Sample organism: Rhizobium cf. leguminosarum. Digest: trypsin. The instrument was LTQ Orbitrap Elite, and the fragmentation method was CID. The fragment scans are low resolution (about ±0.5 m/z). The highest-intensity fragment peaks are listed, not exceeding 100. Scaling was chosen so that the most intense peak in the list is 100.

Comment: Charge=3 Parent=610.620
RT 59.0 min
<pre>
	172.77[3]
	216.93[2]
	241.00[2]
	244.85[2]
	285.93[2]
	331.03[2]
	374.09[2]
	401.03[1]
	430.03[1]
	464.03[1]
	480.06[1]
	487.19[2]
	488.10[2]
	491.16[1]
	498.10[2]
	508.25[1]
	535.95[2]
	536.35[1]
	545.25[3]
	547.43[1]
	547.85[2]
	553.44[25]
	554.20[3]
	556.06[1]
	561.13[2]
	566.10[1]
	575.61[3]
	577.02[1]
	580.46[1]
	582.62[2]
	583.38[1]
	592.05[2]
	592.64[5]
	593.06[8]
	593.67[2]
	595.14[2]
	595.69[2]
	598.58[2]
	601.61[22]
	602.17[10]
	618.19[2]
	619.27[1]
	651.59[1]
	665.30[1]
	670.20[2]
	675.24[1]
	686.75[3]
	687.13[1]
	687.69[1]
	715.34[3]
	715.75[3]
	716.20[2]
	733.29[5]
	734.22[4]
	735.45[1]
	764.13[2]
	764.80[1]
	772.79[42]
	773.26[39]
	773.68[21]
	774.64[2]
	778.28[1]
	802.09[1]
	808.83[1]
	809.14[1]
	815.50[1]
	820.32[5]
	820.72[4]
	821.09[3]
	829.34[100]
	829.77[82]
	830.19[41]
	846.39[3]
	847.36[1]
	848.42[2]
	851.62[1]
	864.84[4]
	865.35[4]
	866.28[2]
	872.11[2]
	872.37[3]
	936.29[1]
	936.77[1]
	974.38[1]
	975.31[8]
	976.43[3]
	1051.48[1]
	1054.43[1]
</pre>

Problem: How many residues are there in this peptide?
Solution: Residue count: 17.

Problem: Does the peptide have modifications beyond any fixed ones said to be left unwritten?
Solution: None.

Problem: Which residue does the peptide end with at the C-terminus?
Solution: Lysine, symbol K.

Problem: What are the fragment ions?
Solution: 865.35 y7, 686.75 y12++, 715.34 y13++ +G, 772.79 y14++ +D, 829.34 y15++ +L, 553.44 y15+++, 864.84 y16++ +A, 866.28 y7 isotope

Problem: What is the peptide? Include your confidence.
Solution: TALDGALHDAMQDGTWK, probability 0.98